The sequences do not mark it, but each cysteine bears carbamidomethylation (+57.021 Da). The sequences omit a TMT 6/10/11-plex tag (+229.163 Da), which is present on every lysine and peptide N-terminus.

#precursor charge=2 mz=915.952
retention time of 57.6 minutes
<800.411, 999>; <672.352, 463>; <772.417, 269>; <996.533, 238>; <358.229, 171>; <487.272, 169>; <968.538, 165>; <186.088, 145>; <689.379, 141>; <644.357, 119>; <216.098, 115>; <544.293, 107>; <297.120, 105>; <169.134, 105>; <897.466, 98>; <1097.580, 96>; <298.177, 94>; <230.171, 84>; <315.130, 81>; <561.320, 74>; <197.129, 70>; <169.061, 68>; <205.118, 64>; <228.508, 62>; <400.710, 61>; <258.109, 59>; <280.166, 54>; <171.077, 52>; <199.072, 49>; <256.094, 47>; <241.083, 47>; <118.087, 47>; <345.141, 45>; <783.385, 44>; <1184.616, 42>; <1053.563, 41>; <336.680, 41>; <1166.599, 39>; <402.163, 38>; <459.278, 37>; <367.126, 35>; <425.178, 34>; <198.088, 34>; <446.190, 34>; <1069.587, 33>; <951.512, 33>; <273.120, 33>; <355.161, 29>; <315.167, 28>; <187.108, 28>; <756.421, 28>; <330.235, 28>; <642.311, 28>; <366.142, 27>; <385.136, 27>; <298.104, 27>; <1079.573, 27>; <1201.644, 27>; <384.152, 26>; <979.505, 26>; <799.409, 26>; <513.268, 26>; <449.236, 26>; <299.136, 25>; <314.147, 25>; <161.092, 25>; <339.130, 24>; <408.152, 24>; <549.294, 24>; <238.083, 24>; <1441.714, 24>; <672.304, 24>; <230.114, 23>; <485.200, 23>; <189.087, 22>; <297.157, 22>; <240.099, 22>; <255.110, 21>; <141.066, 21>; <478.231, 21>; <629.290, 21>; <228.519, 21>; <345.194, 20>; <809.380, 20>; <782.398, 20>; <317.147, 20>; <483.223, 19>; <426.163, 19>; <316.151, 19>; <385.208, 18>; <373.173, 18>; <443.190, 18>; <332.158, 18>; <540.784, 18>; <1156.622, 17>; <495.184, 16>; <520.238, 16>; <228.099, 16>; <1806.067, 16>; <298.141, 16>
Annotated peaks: 118.087 = y1 | 205.118 = y2 | 358.229 = b1 | 487.272 = b2 | 544.293 = b3 | 672.352 = b4 | 800.411 = b5 | 897.466 = b6 | 996.533 = b7 | 1097.580 = b8 | 1184.616 = b9 | 1441.714 = b11 | 187.108 = y2-H2O | 315.167 = y3-H2O | 316.151 = y3-NH3 | 373.173 = y4-NH3 | 629.290 = y6-H2O | 782.398 = b5-H2O | 783.385 = b5-NH3 | 979.505 = b7-NH3 | 1079.573 = b8-H2O | 1166.599 = b9-H2O | 330.235 = a1 | 459.278 = a2 | 644.357 = a4 | 772.417 = a5 | 968.538 = a7 | 1069.587 = a8 | 1156.622 = a9 | 161.092 = TS-CO internal | 169.134 = PV-CO internal | 171.077 = TS-H2O internal | 186.088 = GQ internal | 189.087 = TS internal | 197.129 = PV internal | 198.088 = SQ-H2O internal | 216.098 = SQ internal | 230.114 = QE-CO internal | 240.099 = QE-H2O internal | 255.110 = GQS-H2O internal | 258.109 = QE internal | 273.120 = GQS internal | 280.166 = PVT-H2O internal | 297.120 = EGQ-H2O internal | 298.177 = PVT internal | 299.136 = TSQ-H2O internal | 314.147 = GQQ internal | 315.130 = EGQ internal | 317.147 = TSQ internal | 345.141 = SQE internal | 385.208 = PVTS internal | 402.163 = SQEG internal | 443.190 = EGQQ internal | 446.190 = TSQE internal | 513.268 = PVTSQ internal | 642.311 = PVTSQE internal | 230.171 = whole tag
Call: QEGQQPVTSQEGQSV
Confidence: almost certain, 99%
Modified residues: only the fixed ones
Theoretical neutral mass: 1829.8958 Da
Bond coverage: 12 of 14
Observed mass: 1829.889 Da
Termini: one end was not made by the enzyme

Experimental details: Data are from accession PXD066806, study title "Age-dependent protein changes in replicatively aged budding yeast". Organism(s): Saccharomyces cerevisiae. Recorded for this sample: strain: BY4743 (diploid); material: isolated nuclei. Enzymatic digestion was performed using trypsin. Tandem mass spectra were obtained on Q Exactive.